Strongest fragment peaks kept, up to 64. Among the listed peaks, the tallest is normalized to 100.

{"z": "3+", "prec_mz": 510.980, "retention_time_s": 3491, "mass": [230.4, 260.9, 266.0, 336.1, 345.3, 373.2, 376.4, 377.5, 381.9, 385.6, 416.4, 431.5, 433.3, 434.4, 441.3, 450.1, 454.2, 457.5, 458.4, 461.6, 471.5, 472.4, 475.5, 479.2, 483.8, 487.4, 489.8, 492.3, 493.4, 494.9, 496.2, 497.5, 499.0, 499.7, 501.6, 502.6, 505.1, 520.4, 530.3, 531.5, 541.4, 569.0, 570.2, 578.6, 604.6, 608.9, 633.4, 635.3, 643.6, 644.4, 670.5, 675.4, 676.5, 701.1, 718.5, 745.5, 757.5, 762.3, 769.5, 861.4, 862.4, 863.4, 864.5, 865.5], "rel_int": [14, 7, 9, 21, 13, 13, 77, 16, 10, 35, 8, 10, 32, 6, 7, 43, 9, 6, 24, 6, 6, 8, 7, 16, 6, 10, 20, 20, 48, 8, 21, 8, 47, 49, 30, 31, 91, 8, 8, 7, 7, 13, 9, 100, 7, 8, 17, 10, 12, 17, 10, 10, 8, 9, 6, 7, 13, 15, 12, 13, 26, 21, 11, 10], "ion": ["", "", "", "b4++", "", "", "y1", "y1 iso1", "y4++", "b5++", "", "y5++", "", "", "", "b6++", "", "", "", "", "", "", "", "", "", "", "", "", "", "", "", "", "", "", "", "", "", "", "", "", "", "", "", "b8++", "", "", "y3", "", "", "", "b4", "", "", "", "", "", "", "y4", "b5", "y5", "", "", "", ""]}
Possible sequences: {"K(tmt)VNVVEQEK(tmt)": "more likely than not, 65%", "(tmt)-KVNVVEQEK(tmt)": "less likely, 15%", "another sequence or form": "less likely, 20%"}
The peaks do not settle the modification site.
Observed mass: 1529.918 Da

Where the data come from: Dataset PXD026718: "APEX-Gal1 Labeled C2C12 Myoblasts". The sample originates from Mus musculus. The sample: strain: C2C12; material: myoblast cells; treatment: APEX-galectin-1 proximity labeling; extract: streptavidin enrichment of biotinylated proteins. Protease: trypsin. MS instrument: Orbitrap Fusion | fragmentation: CID. Expect fragment mass errors of up to 0.5 m/z.